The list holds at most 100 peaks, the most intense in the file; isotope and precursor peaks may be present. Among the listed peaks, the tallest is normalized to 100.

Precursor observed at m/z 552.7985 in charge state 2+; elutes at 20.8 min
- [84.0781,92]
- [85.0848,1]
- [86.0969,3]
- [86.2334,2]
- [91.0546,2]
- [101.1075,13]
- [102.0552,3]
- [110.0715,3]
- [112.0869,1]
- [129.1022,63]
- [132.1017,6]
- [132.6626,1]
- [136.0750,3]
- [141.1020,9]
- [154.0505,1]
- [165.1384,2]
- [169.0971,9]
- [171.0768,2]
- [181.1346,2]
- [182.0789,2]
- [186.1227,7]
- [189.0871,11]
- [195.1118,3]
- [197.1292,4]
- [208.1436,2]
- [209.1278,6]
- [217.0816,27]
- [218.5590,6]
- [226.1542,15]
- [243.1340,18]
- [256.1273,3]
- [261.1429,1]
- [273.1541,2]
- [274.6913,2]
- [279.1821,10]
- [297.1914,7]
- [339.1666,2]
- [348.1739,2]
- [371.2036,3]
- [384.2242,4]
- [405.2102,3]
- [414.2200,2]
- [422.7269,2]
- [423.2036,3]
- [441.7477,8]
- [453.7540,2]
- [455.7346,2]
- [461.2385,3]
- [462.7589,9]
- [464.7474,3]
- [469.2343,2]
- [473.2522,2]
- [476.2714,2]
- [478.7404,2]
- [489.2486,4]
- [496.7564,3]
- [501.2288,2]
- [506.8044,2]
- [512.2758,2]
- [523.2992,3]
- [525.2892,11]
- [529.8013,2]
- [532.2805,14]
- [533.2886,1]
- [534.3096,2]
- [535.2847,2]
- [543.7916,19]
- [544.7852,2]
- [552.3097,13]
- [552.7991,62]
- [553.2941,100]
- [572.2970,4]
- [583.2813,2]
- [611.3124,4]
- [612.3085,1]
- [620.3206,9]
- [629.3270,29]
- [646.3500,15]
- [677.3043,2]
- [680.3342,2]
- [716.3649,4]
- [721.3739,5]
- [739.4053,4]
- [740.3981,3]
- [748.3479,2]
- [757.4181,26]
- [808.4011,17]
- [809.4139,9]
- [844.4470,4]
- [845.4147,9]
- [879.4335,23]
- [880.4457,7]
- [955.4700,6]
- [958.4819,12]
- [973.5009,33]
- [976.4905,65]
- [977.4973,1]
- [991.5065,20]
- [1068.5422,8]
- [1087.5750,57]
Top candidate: KPASTSGKSEL
Conf.: 99%
PTMs: none
Formula: C46H81N13O18
Calculated mass: 1103.5823 Da
Mass error: +0.2 ppm
Backbone bonds with an ion: 10 of 10
Protein: E3 ubiquitin-protein ligase MYCBP2 (MYCBP2, O75592)
Order not shown by the fragments: none
Explained peaks:
132.1017 y1
261.1429 y2
348.1739 y3
476.2714 y4
620.3206 y6
721.3739 y7
808.4011 y8
879.4335 y9
976.4905 y10
226.1542 b2
297.1914 b3
384.2242 b4
572.2970 b6
629.3270 b7
757.4181 b8
844.4470 b9
422.7269 b9(2+)
973.5009 b10
243.1340 y2-H2O
958.4819 y10-H2O
208.1436 b2-H2O
209.1278 b2-NH3
279.1821 b3-H2O
611.3124 b7-H2O
739.4053 b8-H2O
740.3981 b8-NH3
414.2200 b9-NH3(2+)
955.4700 b10-H2O
478.7404 b10-NH3(2+)
101.1075 a1
543.7916 parent-H2O(2+)
552.7991 parent(2+)
141.1020 internal PA-CO
169.0971 internal PA
171.0768 internal ST-H2O
186.1227 internal GK
189.0871 internal ST
217.0816 internal SE
256.1273 internal PAS
273.1541 internal SGK
501.2288 internal PASTSG
86.0969 imm(L/I)
102.0552 imm(E)
977.4973 y10 iso1

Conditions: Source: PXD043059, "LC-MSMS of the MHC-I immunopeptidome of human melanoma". The sample was prepared from Homo sapiens. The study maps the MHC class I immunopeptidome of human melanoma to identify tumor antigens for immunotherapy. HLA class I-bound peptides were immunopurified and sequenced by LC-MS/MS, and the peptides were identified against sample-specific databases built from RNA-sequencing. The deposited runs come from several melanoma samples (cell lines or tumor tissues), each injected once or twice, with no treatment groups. The sample: extract: MHC class I immunoprecipitated peptides. No protease was added before measurement. Data were collected on orbitrap.